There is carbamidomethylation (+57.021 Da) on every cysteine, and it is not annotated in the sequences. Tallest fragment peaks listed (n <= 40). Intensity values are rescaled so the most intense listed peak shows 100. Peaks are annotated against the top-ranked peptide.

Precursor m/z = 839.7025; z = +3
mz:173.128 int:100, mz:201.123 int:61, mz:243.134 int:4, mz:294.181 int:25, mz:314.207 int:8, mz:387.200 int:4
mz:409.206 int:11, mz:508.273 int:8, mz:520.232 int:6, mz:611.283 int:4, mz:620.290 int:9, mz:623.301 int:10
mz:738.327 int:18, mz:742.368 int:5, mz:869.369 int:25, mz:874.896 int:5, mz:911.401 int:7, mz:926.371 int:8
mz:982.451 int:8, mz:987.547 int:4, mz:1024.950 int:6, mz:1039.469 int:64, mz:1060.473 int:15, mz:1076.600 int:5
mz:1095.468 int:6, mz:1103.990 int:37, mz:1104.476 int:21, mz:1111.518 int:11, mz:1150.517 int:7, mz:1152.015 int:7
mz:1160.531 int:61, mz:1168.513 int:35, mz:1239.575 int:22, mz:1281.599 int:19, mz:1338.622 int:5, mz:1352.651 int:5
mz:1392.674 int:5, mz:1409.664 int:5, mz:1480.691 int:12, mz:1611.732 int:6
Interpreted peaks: -
Plausible peptides: none found
Observed mass: 2516.086 Da

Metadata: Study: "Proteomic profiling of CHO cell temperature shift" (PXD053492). Material from Cricetulus griseus was analysed. Sample details: strain: CHO-K1 (monoclonal antibody producing); material: cells; medium: SFM-II; treatment: temperature shift to 31 °C. Enzyme: trypsin. Instrument = Orbitrap Eclipse; fragmentation = HCD.